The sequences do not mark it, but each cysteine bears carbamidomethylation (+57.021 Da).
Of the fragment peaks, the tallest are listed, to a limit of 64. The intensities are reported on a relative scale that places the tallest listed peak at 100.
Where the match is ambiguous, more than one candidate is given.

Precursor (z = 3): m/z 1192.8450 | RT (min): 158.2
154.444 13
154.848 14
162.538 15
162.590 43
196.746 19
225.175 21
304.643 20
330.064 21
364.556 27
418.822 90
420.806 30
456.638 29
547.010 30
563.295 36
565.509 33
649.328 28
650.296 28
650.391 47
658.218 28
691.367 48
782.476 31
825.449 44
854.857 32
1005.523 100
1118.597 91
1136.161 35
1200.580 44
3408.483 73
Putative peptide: RIGDLQAAMEDEMET(ph)DDDDDLINSLQDTVTK
Confidence in the match: 0.60
Also possible: something unlisted, probability 0.40
Interpreted peaks: 563.295: y5; 691.367: y6; 825.449: b8; 1005.523: y9; 1118.597: y10; 1200.580: b11

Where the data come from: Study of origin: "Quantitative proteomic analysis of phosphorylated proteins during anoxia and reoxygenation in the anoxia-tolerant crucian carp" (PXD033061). Taxonomy: Carassius carassius. Sample details: material: brain; extract: phosphopeptides (TiO2 enrichment). Proteolytic enzyme: trypsin. The instrument in this experiment was Q Exactive.